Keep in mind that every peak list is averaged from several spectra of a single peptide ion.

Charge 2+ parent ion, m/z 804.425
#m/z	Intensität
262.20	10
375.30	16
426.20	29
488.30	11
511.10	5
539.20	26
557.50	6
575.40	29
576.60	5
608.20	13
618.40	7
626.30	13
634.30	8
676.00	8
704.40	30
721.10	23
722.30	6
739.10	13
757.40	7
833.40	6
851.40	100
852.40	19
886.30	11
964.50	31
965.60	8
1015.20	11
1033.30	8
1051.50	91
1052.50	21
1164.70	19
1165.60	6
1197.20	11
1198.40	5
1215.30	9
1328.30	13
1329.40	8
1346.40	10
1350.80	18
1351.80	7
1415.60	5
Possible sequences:
- EQWLSIFESLLSR [very strong]
Modified residues: none
Molecular formula: C74H114N18O22
Protein: Aspartate aminotransferase, cytoplasmic (aat2, O42652)
Residues the ladder does not order: E1-Q2, S12-R13
Explained peaks: 262.20: y2, 375.30: y3, 426.20: b3-18 or y7^2, 488.30: y4, 539.20: b4-18, 575.40: y5, 576.60: y5 iso1, 626.30: b5-18, 676.00: y11^2, 704.40: y6, 757.40: b6, 833.40: y7-18, 851.40: y7, 852.40: y7 iso1, 886.30: b7-18, 964.50: y8, 965.60: y8 iso1, 1033.30: b8, 1051.50: y9, 1052.50: y9 iso1, 1164.70: y10, 1165.60: y10 iso1, 1350.80: y11, 1351.80: y11 iso1, 1415.60: b12-18

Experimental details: The sample was taken from Schizosaccharomyces pombe. Fragmentation by CID. Expect fragment mass errors of up to 0.5 m/z.